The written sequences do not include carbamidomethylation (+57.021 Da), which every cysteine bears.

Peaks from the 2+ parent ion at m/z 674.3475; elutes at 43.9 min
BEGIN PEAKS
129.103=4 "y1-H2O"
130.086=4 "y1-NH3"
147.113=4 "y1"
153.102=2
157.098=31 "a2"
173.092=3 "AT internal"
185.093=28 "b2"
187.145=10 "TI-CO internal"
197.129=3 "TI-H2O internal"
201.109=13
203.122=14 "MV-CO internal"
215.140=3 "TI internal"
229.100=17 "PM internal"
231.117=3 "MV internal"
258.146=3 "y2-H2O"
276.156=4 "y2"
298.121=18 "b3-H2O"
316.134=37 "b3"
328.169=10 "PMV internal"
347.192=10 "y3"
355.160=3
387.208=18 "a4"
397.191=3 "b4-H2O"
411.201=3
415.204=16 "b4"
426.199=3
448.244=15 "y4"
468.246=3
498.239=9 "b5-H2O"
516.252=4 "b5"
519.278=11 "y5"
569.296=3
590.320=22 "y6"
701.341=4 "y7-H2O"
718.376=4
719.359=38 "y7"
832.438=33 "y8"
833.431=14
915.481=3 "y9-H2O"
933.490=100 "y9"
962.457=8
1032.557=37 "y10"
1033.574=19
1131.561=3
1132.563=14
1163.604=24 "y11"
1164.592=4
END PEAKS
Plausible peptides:
* SPMVTIEAATAEK	0.99
Theoretical neutral mass: 1346.6752 Da
Mass error: +3.9 ppm
Explained intensity: 85%
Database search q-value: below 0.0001
Protein's organism: Brucella abortus

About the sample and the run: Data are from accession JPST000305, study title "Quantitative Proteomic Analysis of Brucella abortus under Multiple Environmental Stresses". Biological source: Brucella abortus. Conditions of this sample: strain: 104-M; material: cells. Proteins were digested with trypsin. The instrument was Q Exactive.